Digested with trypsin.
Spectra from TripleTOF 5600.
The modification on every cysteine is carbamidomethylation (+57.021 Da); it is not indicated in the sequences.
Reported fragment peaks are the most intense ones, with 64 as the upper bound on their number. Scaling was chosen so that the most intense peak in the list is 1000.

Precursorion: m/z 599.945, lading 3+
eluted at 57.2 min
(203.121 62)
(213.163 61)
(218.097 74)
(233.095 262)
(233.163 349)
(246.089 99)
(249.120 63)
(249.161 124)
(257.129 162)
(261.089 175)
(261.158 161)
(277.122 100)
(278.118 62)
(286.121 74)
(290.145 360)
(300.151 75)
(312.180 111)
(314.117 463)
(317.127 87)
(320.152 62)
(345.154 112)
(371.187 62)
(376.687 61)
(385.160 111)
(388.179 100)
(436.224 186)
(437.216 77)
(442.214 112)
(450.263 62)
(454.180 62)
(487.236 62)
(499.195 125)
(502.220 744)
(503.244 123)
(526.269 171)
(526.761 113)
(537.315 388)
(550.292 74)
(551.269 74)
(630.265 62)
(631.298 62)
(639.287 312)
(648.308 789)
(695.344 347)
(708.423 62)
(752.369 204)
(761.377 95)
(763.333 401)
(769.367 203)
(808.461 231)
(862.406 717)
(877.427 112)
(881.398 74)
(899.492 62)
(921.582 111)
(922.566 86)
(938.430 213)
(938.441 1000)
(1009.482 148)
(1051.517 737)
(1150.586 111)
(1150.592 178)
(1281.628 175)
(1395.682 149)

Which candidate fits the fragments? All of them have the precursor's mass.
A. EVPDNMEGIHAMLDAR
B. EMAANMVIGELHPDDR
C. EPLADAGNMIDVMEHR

Chosen: B (EMAANMVIGELHPDDR).

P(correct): 0.99
Labelled peaks: 502.220 y4 | 1051.517 y9 | 314.117 b3-H2O | 290.145 y2 | 639.287 y5 | 233.095 a2 | 938.430 y8 | 752.369 y6 | 769.367 y14++ | 1281.628 y11 | 261.089 b2 | 526.269 y9++ | 1395.682 y12 | 499.195 b5-H2O | 385.160 b4-H2O | 1150.586 y10 | 317.127 internal ANM | 437.216 internal GELH | 881.398 y7 | 376.687 y6++